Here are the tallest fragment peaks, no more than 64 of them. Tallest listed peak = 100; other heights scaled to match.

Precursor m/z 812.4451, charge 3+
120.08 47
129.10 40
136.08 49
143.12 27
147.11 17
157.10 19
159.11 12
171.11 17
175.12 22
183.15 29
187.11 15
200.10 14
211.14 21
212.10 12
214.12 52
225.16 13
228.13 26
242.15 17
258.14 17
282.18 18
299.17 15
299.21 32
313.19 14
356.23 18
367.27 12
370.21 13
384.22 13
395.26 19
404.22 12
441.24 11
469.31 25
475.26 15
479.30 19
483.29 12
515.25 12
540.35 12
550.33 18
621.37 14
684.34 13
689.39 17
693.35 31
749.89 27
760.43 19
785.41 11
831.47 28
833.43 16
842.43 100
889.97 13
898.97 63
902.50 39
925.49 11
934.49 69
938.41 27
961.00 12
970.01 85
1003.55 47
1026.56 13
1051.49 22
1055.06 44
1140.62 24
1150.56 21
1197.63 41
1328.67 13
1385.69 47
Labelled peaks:
ion	m/z
y1 +R	175.12
y4 +GTA	404.22
y5 +A	475.26
y7 +TI	689.39
y8 +A	760.43
y9 +A	831.47
y10 +A	902.50
y11 +T	1003.55
y12 +H	1140.62
y13 +G	1197.63
y14 +M	1328.67
y15 +G	1385.69
y15++	693.35
y16++ +I	749.89
y17++ +A	785.41
y19++ +GG	842.43
y20++ +L	898.97
y21++ +A	934.49
y22++ +A	970.01
y23++ +L	1026.56
y24++ +G	1055.06
b2 +GV	157.10
b3 +G	214.12
b5 +LG	384.22
y15-H2O++	684.34
y19-H2O++	833.43
y20-H2O++	889.97
y21-H2O++	925.49
y22-H2O++	961.00
b6-H2O	479.30
b7-H2O	550.33
b8-H2O	621.37
a2	129.10
a5	356.23
int GL-CO	143.12
int GL	171.11
int GLG	228.13
int GLA	242.15
int ALGG	299.17
int GLAA	313.19
Hits: {"GVGLGLAALGGAIGMGHTAAATIAGTAR": "99%"}
Modifications: none; Elemental formula: C104H179N33O32S; Calculated mass: 2434.3115 Da; Precursor mass error: +0.8 ppm; Bond coverage: 22 of 27; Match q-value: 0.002; Peptide ends: one end was not made by the enzyme; Order taken from the database: G1-V2, T22-I23, G25-A27

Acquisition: Sample details: organism: microbial mat metagenome (Epsilon- and Gammaproteobacteria); material: filamentous microbial biofilm; setting: shallow-water marine gas vent, about 3 m depth; extract: total protein, Laemmli buffer and urea, in-gel trypsin digest; method: label-free nanoLC-MS/MS, C18, Q Exactive HF, data-dependent acquisition. Digestion protease: trypsin.